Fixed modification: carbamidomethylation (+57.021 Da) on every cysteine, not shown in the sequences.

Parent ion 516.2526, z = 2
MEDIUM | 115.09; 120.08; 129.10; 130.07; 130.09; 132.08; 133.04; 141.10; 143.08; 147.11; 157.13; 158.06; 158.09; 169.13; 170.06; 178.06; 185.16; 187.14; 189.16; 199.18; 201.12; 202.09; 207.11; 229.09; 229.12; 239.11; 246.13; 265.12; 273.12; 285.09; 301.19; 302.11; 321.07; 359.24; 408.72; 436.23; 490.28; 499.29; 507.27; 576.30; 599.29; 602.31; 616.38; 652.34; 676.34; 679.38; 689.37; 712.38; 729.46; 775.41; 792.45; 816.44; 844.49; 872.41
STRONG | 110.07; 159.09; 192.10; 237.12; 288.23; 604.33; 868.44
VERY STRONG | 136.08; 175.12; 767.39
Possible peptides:
#1 YTYNMLAR	99%
Modifications: none | Matched intensity: 35% | Cleavages seen: 6 of 7 | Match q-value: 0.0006 | Protein: Very-long-chain (3R)-3-hydroxyacyl-CoA dehydratase (HACD4, R4GIV6) | Order not shown by the fragments: L6-A7
Matched peaks: 136.08 is imm. Y, 158.09 is y1-NH3+, 175.12 is y1+, 237.12 is a2+, 265.12 is b2+, 359.24 is y3+, 490.28 is y4+, 604.33 is y5+, 767.39 is y6+, 868.44 is y7+
Probable co-eluting peptide: CCLYNFR/2 at m/z 516.72, with 321.07 is b2+, 436.23 is y3+, 599.29 is y4+, 712.38 is y5+, 872.41 is y6+

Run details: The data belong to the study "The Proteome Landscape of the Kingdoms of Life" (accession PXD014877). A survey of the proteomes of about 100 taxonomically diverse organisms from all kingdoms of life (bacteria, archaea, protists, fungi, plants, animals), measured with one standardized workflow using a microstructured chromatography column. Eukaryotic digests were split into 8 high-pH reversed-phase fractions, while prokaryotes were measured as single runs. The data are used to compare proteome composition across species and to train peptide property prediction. Recorded for this sample: organism: Gallus gallus; fraction: high-pH fraction 7. Digestion protease: trypsin. Acquisition details: instrument Q Exactive, fragmentation HCD.